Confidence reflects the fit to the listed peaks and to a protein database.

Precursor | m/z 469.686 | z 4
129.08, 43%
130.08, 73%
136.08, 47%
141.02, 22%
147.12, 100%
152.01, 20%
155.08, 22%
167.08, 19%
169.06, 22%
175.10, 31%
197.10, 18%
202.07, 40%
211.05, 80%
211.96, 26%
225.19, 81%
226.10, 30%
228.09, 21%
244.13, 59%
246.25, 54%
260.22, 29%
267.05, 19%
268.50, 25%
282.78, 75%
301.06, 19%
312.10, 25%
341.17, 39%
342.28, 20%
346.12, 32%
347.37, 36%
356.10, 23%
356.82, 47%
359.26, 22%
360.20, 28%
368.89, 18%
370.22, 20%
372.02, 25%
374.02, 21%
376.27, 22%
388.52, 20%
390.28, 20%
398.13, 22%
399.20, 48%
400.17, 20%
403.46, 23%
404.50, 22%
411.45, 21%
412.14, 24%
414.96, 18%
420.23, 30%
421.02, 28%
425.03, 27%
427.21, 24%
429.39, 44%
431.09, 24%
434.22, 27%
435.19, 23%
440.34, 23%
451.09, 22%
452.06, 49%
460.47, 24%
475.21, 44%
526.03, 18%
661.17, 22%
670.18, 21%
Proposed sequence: HSSHDM[Oxidation]LSHS[Phospho]WEGNR
Confidence: leaning, 75%
Other candidates: HSSHDM[Oxidation]LS[Phospho]HSWEGNR [doubtful, 20%]
The peaks do not settle the modification site.
Protein match: Tight junction protein 2 (Tjp2, Q9Z0U1)
Ions assigned for the first candidate:
175.10 → y1
197.10 → a2
225.19 → b2 or b4^2
282.78 → b5^2
312.10 → b3
346.12 → y3
356.10 → b6^2
475.21 → y4
661.17 → y5

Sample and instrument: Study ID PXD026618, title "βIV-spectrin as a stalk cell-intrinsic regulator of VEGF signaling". This one is from Mus musculus. MS instrument: Orbitrap Fusion Lumos. Fragment tolerance: 0.5 m/z.